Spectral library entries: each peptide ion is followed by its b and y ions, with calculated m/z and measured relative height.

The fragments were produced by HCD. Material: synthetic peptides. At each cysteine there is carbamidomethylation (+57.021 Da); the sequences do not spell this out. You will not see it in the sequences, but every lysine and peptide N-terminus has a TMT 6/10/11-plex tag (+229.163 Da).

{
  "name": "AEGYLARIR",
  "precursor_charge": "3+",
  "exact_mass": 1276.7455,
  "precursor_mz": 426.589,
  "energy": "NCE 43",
  "mz": [175.119, 222.656, 258.174, 288.203, 301.207, 314.716, 396.248, 424.759, 430.250, 444.304, 487.271, 489.280, 495.782, 515.341, 628.425, 650.335, 763.419, 834.456, 848.510, 977.553],
  "intensity": [75, 2, 6, 23, 37, 6, 3, 23, 57, 2, 100, 11, 4, 7, 4, 23, 4, 2, 3, 1],
  "label": ["y1", "y3++", "y4++", "y2", "b1", "y5++", "y6++", "y7++", "b2", "y3", "b3", "y8++", "b7++", "y4", "y5", "b4", "b5", "b6", "y7", "y8"]
}

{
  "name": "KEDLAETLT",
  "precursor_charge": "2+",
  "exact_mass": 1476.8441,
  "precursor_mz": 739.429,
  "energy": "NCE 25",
  "mz": [233.150, 334.197, 472.794, 508.313, 572.834, 623.358, 647.361, 679.900, 716.471, 831.498, 944.582, 1015.619, 1144.661, 1245.709],
  "intensity": [4, 2, 6, 7, 34, 77, 1, 100, 1, 6, 2, 3, 5, 3],
  "label": ["y2", "y3", "b4++", "b5++", "b6++", "b7++", "y6", "b8++", "b2", "b3", "b4", "b5", "b6", "b7"]
}

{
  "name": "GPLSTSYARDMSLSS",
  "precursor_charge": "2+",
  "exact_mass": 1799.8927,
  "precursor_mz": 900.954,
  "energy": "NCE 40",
  "mz": [106.050, 193.082, 287.192, 384.244, 497.328, 581.825, 584.361, 639.338, 685.408, 704.858, 748.374, 772.440, 795.367, 804.916, 848.432, 866.404, 935.504, 1006.541, 1029.467, 1116.499, 1217.547, 1304.579, 1514.716],
  "intensity": [4, 14, 100, 12, 39, 11, 32, 28, 26, 3, 8, 54, 6, 6, 7, 7, 26, 16, 8, 9, 9, 9, 5],
  "label": ["y1", "y2", "b1", "b2", "b3", "b9++", "b4", "b10++", "b5", "b11++", "b12++", "b6", "y7", "b13++", "b14++", "y8", "b7", "b8", "y9", "y10", "y11", "y12", "y14"]
}